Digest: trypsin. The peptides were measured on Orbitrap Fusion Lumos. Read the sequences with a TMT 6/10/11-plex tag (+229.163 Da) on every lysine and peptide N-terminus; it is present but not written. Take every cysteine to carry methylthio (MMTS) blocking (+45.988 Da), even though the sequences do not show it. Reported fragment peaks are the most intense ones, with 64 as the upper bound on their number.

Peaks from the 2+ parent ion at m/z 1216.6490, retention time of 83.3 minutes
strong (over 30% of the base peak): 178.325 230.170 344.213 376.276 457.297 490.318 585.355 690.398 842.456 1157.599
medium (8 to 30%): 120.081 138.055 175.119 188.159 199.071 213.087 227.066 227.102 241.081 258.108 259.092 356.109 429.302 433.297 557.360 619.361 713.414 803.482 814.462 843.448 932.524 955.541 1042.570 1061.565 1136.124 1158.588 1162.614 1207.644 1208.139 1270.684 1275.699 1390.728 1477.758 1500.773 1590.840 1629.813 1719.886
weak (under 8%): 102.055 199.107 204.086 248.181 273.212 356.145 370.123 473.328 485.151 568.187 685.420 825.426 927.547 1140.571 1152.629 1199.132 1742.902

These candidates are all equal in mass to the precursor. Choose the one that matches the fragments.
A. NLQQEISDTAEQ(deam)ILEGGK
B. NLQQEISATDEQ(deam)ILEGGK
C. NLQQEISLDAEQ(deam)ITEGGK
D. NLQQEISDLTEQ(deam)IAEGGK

D, which is NLQQEISDLTEQ(deam)IAEGGK.

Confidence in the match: confident, 99%
Peak labels:
  376.276 y1+
  433.297 y2+
  490.318 y3+
  619.361 y4+
  690.398 y5+
  803.482 y6+
  932.524 y7+
  1061.565 y8+
  1162.614 y9+
  1275.699 y10+
  1390.728 y11+
  1477.758 y12+
  1590.840 y13+
  1719.886 y14+
  344.213 b1+
  457.297 b2+
  585.355 b3+
  713.414 b4+
  842.456 b5+
  955.541 b6+
  1042.570 b7+
  1157.599 b8+
  1270.684 b9+
  1500.773 b11+
  1629.813 b12+
  1742.902 b13+
  825.426 b5-NH3+
  1140.571 b8-NH3+
  429.302 a2+
  557.360 a3+
  685.420 a4+
  814.462 a5+
  927.547 a6+
  1207.644 p-H2O++
  1208.139 p-NH3++
  241.081 internal EQ(deam)-H2O
  258.108 internal QE
  259.092 internal EQ(deam)
  102.055 E immonium
  230.170 cleaved tag